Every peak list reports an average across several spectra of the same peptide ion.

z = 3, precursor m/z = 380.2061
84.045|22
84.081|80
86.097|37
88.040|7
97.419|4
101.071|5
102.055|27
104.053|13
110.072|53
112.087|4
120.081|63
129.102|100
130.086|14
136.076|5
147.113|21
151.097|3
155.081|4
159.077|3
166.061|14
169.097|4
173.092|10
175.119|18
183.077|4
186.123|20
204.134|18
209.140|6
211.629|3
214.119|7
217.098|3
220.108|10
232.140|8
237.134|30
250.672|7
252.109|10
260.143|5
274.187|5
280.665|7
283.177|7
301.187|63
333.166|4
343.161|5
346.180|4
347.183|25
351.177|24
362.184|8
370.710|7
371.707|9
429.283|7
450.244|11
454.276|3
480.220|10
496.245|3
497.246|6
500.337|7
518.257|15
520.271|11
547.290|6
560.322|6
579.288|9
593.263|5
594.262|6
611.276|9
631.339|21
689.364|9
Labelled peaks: 84.05: Imm-E-H2O | 84.08: Imm-K-NH3 | 102.06: Imm-E | 104.05: Imm-M | 110.07: Imm-H | 129.10: y1-H2O | 130.09: y1-NH3 | 147.11: y1 | 151.10: y3 2+ | 186.12: y2-H2O | 204.13: y2 | 209.14: a2 | 237.13: b2 | 280.67: y5 2+ | 283.18: y3-H2O | 301.19: y3 | 333.17: b3-H2O | 343.16: NVE internal | 347.18: y9 3+ | 351.18: b3 | 429.28: y4 | 450.24: b4 | 480.22: HNVE internal | 520.27: y9 2+ | 560.32: y5 | 579.29: b5 | 689.36: y6
Call: VHNVEMKPGK (confidence 99%)
Calculated mass: 1137.5965 Da | Protein match: Large ribosomal subunit protein uL2 (rplB, P60422)

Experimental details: Taxonomy: Escherichia coli. Fragmentation by HCD.